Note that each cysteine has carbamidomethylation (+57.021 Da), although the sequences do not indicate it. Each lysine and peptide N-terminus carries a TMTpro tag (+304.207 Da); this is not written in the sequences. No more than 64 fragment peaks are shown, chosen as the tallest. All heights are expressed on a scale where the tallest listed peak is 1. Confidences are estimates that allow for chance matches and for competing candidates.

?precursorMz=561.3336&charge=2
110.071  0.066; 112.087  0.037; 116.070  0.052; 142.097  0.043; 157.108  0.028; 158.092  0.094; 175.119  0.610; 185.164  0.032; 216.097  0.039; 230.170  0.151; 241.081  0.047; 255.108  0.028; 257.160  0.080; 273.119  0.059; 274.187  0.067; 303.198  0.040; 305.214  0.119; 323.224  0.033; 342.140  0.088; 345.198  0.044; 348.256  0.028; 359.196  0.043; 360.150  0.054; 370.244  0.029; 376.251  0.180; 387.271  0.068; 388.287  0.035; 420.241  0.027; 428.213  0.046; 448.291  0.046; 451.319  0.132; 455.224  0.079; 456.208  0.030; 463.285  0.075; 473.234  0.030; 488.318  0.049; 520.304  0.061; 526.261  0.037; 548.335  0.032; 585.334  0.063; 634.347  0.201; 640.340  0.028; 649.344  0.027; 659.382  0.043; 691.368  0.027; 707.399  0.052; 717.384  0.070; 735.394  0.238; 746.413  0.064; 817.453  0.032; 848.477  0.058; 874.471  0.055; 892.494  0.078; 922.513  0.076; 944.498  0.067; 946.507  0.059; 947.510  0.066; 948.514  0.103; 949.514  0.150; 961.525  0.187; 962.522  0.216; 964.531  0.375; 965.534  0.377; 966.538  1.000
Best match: ASGNTLVR
Confidence in the match: confident, 99%
Theoretical neutral mass: 1120.6525 Da | Mass error: +0.1 ppm | Matched intensity: 38% | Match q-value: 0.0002 | Source protein: Midasin (Mdn1, A2ANY6) | Position in protein: 1764-1771 | Taxon: Mus musculus | Neutral mass: 1120.653 Da | Residues whose order the peaks leave open: none
Interpreted peaks:
110.071  0.066 [n/a]; 112.087  0.037 [Imm-R-NH3]; 116.070  0.052 [n/a]; 142.097  0.043 [n/a]; 157.108  0.028 [y1-H2O]; 158.092  0.094 [y1-NH3]; 175.119  0.610 [y1]; 185.164  0.032 [n/a]; 216.097  0.039 [n/a]; 230.170  0.151 [n/a]; 241.081  0.047 [n/a]; 255.108  0.028 [int. GNT-H2O]; 257.160  0.080 [y2-NH3]; 273.119  0.059 [int. GNT]; 274.187  0.067 [y2]; 303.198  0.040 [n/a]; 305.214  0.119 [whole tag]; 323.224  0.033 [n/a]; 342.140  0.088 [n/a]; 345.198  0.044 [n/a]; 348.256  0.028 [a1]; 359.196  0.043 [n/a]; 360.150  0.054 [int. SGNT]; 370.244  0.029 [y3-NH3]; 376.251  0.180 [b1]; 387.271  0.068 [y3]; 388.287  0.035 [n/a]; 420.241  0.027 [n/a]; 428.213  0.046 [n/a]; 448.291  0.046 [n/a]; 451.319  0.132 [n/a]; 455.224  0.079 [n/a]; 456.208  0.030 [n/a]; 463.285  0.075 [b2]; 473.234  0.030 [n/a]; 488.318  0.049 [y4]; 520.304  0.061 [b3]; 526.261  0.037 [n/a]; 548.335  0.032 [n/a]; 585.334  0.063 [y5-NH3]; 634.347  0.201 [b4]; 640.340  0.028 [n/a]; 649.344  0.027 [n/a]; 659.382  0.043 [y6]; 691.368  0.027 [n/a]; 707.399  0.052 [a5]; 717.384  0.070 [b5-H2O]; 735.394  0.238 [b5]; 746.413  0.064 [y7]; 817.453  0.032 [n/a]; 848.477  0.058 [b6]; 874.471  0.055 [n/a]; 892.494  0.078 [n/a]; 922.513  0.076 [n/a]; 944.498  0.067 [n/a]; 946.507  0.059 [n/a]; 947.510  0.066 [n/a]; 948.514  0.103 [n/a]; 949.514  0.150 [n/a]; 961.525  0.187 [n/a]; 962.522  0.216 [n/a]; 964.531  0.375 [n/a]; 965.534  0.377 [n/a]; 966.538  1.000 [n/a]

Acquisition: In terms of species, the sample is from Mus musculus. The sample: material: chondrocytes; extract: total protein (unenriched); fraction: 12. Protease used: trypsin. Instrument = Orbitrap Fusion Lumos.